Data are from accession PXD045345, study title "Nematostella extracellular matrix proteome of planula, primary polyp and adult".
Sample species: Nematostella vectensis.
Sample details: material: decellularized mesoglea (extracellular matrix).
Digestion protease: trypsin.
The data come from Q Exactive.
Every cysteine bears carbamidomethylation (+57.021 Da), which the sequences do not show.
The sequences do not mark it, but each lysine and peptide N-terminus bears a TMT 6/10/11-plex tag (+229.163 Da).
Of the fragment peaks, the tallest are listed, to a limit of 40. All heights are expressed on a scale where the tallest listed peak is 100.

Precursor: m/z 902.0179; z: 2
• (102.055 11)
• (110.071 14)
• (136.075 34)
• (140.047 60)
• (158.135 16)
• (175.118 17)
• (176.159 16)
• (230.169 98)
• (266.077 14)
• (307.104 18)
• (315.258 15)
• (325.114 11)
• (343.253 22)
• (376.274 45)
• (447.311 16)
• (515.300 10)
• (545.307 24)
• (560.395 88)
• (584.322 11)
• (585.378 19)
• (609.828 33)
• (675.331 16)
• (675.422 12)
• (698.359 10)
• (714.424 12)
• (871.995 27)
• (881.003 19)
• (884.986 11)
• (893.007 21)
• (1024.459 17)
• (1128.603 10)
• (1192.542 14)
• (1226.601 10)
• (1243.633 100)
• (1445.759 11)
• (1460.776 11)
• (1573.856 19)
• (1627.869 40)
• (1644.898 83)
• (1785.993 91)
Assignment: IIEEREEDLAK
Confidence: firm
Not ruled out: none in contention
Chemical formula: C73[13C]8H137N17[15N]2O26
Calculated monoisotopic mass: 1802.0191 Da
Mass error: +1.2 ppm
Explained intensity: 48%
Cleavages seen: 7 of 10
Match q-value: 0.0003
Protein match: EF-hand domain-containing protein (NEMVEDRAFT_v1g153193, A8DV03)
Taxon: Nematostella vectensis
Precursor neutral mass: 1802.021 Da
Order not shown by the fragments: I2-E3, R5-E7
Identified fragments: b8 1243.633, whole tag 230.169, y3 560.395, y1 376.274, y8^2 609.828, y7^2 545.307, b1 343.253, parent-H2O^2 893.007, b3 585.378, y2 447.311, a1 315.258, y4 675.422, b4 714.424, y10 1460.776, imm. E 102.055, b7 1128.603, b8-NH3 1226.601